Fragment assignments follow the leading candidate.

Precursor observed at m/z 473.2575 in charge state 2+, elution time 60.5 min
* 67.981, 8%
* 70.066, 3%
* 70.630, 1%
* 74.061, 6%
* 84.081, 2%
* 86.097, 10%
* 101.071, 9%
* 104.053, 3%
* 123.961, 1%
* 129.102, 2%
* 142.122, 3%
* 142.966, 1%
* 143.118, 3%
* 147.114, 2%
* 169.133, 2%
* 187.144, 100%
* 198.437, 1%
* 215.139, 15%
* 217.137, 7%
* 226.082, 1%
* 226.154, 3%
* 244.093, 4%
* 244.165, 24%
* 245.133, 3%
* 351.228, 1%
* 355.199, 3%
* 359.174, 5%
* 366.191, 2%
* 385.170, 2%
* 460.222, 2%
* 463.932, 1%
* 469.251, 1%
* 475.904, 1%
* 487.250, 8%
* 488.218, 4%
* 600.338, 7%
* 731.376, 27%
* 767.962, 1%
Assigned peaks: 147.114: y1 +K; 244.165: y2 +P; 487.250: y4 +NE; 600.338: y5 +I; 731.376: y6 +M; 366.191: y6^2; 215.139: b2 +TI; 129.102: y1-H2O; 226.154: y2-H2O; 355.199: y3-H2O; 74.061: a1; 187.144: a2; 217.137: IM-CO internal; 226.082: NE-H2O internal; 244.093: NE internal; 245.133: IM internal; 359.174: MIN internal; 488.218: MINE internal; 70.066: imm P; 84.081: imm K-NH3; 86.097: imm L/I; 104.053: imm M
Match: TIMINEPK - 0.99
Modifications: none
Chemical formula: C41H72N10O13S
Precursor error: +0.4 ppm
Matched intensity: 86%
Cleavages seen: 5 of 7
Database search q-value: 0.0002
Observed mass: 944.500 Da
Residues the ladder does not order: T1-I2, N5-E6

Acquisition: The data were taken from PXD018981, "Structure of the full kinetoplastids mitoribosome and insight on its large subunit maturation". The study covers Leishmania tarentolae and Trypanosoma cruzi cruzi. Proteins were digested with trypsin. Instrument used: Q Exactive.